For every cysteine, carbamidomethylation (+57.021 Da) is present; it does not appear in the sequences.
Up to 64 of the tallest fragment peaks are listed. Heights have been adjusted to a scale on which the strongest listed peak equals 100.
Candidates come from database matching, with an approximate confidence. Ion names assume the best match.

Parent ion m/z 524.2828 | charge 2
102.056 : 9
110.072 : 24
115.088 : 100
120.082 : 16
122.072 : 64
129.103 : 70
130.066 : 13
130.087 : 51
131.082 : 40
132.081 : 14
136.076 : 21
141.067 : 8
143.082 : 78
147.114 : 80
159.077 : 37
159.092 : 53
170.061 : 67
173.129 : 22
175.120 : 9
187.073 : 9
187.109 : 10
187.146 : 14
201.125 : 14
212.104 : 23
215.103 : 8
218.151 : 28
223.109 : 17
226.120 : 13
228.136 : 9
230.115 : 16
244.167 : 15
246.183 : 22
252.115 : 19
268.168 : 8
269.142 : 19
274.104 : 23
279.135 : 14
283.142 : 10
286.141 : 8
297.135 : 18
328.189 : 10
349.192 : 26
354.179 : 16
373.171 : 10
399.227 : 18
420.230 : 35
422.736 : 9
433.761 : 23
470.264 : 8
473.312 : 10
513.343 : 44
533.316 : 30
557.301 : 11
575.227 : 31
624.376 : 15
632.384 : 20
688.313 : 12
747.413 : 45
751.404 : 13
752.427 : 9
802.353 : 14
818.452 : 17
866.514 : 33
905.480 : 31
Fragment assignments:
y(1) 147.114
y(2) 218.151
y(3) 349.192
y(4) 420.230
y(5) 533.316
y(6) 632.384
y(7) 747.413
y(8) 818.452
y(9) 905.480
b(2) 143.082
b(3) 230.115
y(1)-H2O 129.103
y(1)-NH3 130.087
y(2)-NH3 201.125
b(3)-H2O 212.104
b(4)-H2O 283.142
a(2) 115.088
int. SAD 274.104
int. ADV 286.141
int. DVL 328.189
int. SADV 373.171
int. ADVL 399.227
Putative peptide: AASADVLAMAK
Probability: 99%
PTMs: none
Molecular formula: C44H78N12O15S
Calculated monoisotopic mass: 1046.5430 Da
Mass error: +7.6 ppm
Share of listed intensity explained: 47%
Protein's organism: Candida albicans
Peptide ends: one end was not made by the enzyme
Order not fixed by the main ion series: none

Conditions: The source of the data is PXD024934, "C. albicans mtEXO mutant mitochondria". Species sampled: Candida albicans. Sample details: material: isolated mitochondria; extract: FASP trypsin digest. Digestion: trypsin. Setup: LTQ Orbitrap Elite, HCD.